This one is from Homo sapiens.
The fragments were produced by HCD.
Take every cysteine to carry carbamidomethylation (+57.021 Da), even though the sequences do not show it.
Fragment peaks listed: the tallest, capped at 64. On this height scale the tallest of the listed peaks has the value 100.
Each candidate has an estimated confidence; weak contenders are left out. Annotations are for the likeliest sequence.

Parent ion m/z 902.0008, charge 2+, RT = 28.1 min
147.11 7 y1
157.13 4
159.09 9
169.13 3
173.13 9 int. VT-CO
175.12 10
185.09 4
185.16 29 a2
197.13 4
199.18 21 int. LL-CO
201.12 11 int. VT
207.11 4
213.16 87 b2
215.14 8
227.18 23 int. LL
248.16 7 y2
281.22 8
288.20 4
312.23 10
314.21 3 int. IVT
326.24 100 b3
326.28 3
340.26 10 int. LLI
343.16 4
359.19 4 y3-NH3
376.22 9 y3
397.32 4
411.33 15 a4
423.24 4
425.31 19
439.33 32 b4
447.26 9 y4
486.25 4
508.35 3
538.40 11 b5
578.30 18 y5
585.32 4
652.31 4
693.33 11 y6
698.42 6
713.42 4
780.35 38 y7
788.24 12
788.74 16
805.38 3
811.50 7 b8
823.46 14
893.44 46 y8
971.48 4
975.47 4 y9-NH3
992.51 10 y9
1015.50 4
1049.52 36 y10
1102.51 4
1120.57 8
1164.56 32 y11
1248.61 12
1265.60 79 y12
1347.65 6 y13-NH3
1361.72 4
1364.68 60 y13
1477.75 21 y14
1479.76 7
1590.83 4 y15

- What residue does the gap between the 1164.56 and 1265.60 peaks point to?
  A difference of 101.04 is observed; it matches threonine (T), residue mass 101.05.

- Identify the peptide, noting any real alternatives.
  1. VLLIVTDGVISDMAQTK | almost certain, 99%

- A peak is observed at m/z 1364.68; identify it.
  The ion at m/z 1364.68 is y13, corresponding to the last 13 residues (VTDGVISDMAQTK), charge 1+.

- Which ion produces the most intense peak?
  Peak m/z 326.24 -> b3: the first 3 residues (VLL), charge 1+.

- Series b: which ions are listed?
  b2, b3, b4, b5 and b8.

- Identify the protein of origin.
  Copine-8 (CPNE8, Q86YQ8), residues 437 to 453.